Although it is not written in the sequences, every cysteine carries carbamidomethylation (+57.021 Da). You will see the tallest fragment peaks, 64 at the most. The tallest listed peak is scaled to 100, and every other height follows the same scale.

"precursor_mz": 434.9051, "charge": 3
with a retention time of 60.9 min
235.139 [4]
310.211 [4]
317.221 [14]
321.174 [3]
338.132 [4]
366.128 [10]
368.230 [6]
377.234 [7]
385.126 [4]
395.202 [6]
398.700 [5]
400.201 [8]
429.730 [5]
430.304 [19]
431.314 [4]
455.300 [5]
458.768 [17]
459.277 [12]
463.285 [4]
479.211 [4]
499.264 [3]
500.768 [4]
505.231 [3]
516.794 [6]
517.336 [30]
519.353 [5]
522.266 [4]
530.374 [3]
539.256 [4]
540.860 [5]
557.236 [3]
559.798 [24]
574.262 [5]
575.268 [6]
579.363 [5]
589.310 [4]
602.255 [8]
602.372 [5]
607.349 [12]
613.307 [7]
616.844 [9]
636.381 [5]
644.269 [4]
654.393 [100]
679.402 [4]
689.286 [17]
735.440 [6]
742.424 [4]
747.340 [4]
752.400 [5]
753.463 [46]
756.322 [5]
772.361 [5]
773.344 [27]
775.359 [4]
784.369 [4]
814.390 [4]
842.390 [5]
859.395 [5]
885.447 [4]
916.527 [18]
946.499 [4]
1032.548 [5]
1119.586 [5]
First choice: ALSDYVHSLGLK [0.99]
Modifications: none; Molecular formula: C59H95N15O18; Precursor error: -3.4 ppm; Bond coverage: 8 of 11; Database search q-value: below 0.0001; Observed mass: 1301.693 Da
Fragment annotation:
235.139 [4] <none>
310.211 [4] <none>
317.221 [14] <y3>
321.174 [3] <none>
338.132 [4] <none>
366.128 [10] <SDY internal>
368.230 [6] <y7-H2O++>
377.234 [7] <y7++>
385.126 [4] <none>
395.202 [6] <none>
398.700 [5] <none>
400.201 [8] <YVH internal>
429.730 [5] <none>
430.304 [19] <y4>
431.314 [4] <none>
455.300 [5] <none>
458.768 [17] <y8++>
459.277 [12] <none>
463.285 [4] <none>
479.211 [4] <none>
499.264 [3] <none>
500.768 [4] <none>
505.231 [3] <none>
516.794 [6] <none>
517.336 [30] <y5>
519.353 [5] <none>
522.266 [4] <b10++>
530.374 [3] <none>
539.256 [4] <none>
540.860 [5] <none>
557.236 [3] <none>
559.798 [24] <y10++>
574.262 [5] <none>
575.268 [6] <none>
579.363 [5] <none>
589.310 [4] <none>
602.255 [8] <none>
602.372 [5] <none>
607.349 [12] <none>
613.307 [7] <none>
616.844 [9] <none>
636.381 [5] <y6-H2O>
644.269 [4] <none>
654.393 [100] <y6>
679.402 [4] <none>
689.286 [17] <none>
735.440 [6] <none>
742.424 [4] <none>
747.340 [4] <none>
752.400 [5] <none>
753.463 [46] <y7>
756.322 [5] <none>
772.361 [5] <none>
773.344 [27] <none>
775.359 [4] <none>
784.369 [4] <none>
814.390 [4] <none>
842.390 [5] <none>
859.395 [5] <none>
885.447 [4] <none>
916.527 [18] <y8>
946.499 [4] <none>
1032.548 [5] <none>
1119.586 [5] <none>

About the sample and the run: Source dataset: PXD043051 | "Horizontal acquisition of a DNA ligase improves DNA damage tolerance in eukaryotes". In terms of species, the sample is from Adineta vaga. Sample details: material: whole animal soluble protein extract. Digestion protease: trypsin. Instrument used: timsTOF Pro.